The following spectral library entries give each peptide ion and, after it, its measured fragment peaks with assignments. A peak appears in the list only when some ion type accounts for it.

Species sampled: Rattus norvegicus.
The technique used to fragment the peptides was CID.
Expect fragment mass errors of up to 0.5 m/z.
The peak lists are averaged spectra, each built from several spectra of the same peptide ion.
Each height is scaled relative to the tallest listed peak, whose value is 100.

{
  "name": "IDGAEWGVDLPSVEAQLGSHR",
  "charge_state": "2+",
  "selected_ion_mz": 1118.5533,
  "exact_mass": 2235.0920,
  "mz": [456.3, 768.4, 875.8, 897.5, 925.3, 943.3, 944.3, 995.5, 1004.5, 1056.5, 1057.6, 1065.6, 1083.7, 1180.6, 1181.6, 1293.6, 1294.7, 1408.6, 1409.7, 1564.8, 1565.8],
  "RelativeIntensity": [7, 16, 14, 19, 6, 29, 9, 10, 50, 16, 8, 11, 12, 100, 46, 66, 43, 33, 17, 19, 13],
  "ann": ["y4", "y7", "y16^2+", "y8", "b9-H2O", "b9", "b9 isotope", "y19-H2O^2+", "y19^2+", "b10", "b10 isotope", "y10-H2O", "y10", "y11", "y11 isotope", "y12", "y12 isotope", "y13", "y13 isotope", "y15", "y15 isotope"]
}
Probability correct: 99%

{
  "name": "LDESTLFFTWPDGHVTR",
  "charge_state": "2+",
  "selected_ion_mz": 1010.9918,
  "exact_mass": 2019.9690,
  "mz": [569.4, 570.4, 781.4, 782.4, 788.3, 806.4, 896.8, 967.4, 968.4, 1036.5, 1068.5, 1069.5, 1197.5, 1215.5, 1216.5, 1222.4, 1223.4, 1240.4, 1362.5, 1363.5, 1475.7, 1476.6],
  "RelativeIntensity": [27, 6, 100, 35, 5, 4, 14, 49, 21, 4, 41, 21, 4, 41, 27, 15, 10, 6, 31, 23, 5, 4],
  "ann": ["y5", "y5 isotope", "y7", "y7 isotope", "b7-H2O", "b7", "y15^2+", "y8", "y8 isotope", "b9-H2O", "y9", "y9 isotope", "y10-H2O", "y10", "y10 isotope", "b10-H2O", "b10-H2O isotope", "b10", "y11", "y11 isotope", "y12", "y12 isotope"]
}
Probability correct: 99%

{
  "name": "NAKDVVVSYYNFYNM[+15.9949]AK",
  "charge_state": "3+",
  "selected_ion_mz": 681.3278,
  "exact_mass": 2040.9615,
  "mz": [479.4, 533.6, 570.2, 627.5, 642.3, 643.4, 726.3, 727.3, 782.2, 789.4, 790.4, 903.4, 904.6, 912.9, 939.6, 948.3, 976.4, 1066.3],
  "RelativeIntensity": [73, 25, 27, 58, 100, 29, 37, 15, 30, 64, 27, 86, 42, 23, 27, 36, 45, 35],
  "ann": ["y4", "y8^2+", "b10^2+", "b11^2+ or b6", "y5", "y5 isotope", "b7", "b7 isotope", "b13^2+", "y6", "y6 isotope", "y7", "y7 isotope", "b15^2+", "b16-H2O^2+", "b16^2+", "b9", "y8"]
}
Probability correct: 99%